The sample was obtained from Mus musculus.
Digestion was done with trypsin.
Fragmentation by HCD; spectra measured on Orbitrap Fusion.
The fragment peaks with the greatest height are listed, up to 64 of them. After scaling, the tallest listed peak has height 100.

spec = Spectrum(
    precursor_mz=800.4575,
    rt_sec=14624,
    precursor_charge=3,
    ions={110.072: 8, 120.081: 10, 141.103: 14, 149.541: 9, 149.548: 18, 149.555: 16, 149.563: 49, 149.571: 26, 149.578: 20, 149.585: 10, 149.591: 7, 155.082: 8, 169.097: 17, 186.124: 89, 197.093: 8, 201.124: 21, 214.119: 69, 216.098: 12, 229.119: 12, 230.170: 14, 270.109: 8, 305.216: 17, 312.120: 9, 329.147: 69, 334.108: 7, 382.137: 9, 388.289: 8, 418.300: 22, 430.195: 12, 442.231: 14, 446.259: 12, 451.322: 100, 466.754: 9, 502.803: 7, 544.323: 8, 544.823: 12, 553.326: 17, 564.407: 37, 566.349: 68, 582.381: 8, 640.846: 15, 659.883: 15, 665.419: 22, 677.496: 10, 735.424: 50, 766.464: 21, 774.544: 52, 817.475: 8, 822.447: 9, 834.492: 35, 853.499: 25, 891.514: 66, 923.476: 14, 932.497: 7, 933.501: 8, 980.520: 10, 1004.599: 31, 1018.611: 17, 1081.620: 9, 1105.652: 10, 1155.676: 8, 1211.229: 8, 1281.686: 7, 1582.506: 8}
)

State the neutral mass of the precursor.
The m/z less the proton mass (1.00728), all multiplied by 3, is 2398.351 Da.

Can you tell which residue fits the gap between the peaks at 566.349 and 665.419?
Here the gap is 99.070, a match for valine (V) with its residue mass of 99.068.

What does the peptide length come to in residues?
Residues: 17.

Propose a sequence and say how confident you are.
(tmtpro)-ISTEVGITNVDLSTVDK(tmtpro)
Match confidence: confident
Next best: none in contention

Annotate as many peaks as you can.
intact tag = 305.216; NVD internal = 329.147; b1 = 418.300; TNVD internal = 430.195; NVDL internal = 442.231; y1 = 451.322; y2 = 566.349; y3 = 665.419; b4 = 735.424; y4 = 766.464; b5 = 834.492; y5 = 853.499; b6 = 891.514; b7 = 1004.599; y7 = 1081.620; b8 = 1105.652